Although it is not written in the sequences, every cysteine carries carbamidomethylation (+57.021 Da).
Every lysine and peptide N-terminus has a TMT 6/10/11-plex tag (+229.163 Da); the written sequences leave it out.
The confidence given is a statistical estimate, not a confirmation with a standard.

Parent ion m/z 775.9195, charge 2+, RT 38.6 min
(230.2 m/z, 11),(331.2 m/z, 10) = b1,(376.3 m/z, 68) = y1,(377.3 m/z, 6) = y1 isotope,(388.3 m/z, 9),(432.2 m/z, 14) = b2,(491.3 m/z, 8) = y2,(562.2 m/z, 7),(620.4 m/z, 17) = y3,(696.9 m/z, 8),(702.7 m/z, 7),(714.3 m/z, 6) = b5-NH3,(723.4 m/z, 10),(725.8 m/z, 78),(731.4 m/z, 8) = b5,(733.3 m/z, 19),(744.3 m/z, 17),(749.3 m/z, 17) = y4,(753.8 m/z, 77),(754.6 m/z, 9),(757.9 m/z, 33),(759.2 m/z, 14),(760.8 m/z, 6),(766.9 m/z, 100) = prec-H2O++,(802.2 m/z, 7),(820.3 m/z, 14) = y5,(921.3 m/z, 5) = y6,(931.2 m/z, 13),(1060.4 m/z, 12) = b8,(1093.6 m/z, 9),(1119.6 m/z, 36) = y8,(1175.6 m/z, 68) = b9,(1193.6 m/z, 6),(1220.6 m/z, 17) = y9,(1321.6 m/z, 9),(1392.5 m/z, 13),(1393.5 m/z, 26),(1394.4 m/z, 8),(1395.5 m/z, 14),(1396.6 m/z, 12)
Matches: {"TTPTTAEEDK": 0.99}
Mods: only the fixed ones | Chemical formula: C60[13C]8H113N13[15N]2O25 | Calculated monoisotopic mass: 1549.8241 Da | Explained intensity: 49% | Cleavages seen: 8 of 9 | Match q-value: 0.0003 | Source protein: m7GpppN-mRNA hydrolase NUDT17 (Nudt17, Q9CWD3) | Location: 267-276 | Observed mass: 1549.824 Da | Residues whose order the peaks leave open: P3-T4

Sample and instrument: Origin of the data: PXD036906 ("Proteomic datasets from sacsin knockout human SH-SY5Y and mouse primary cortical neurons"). The sample under study is from Mus musculus. Enzyme: trypsin. The spectra were recorded with CID fragmentation. MS2 resolution: low (0.5 m/z tolerance).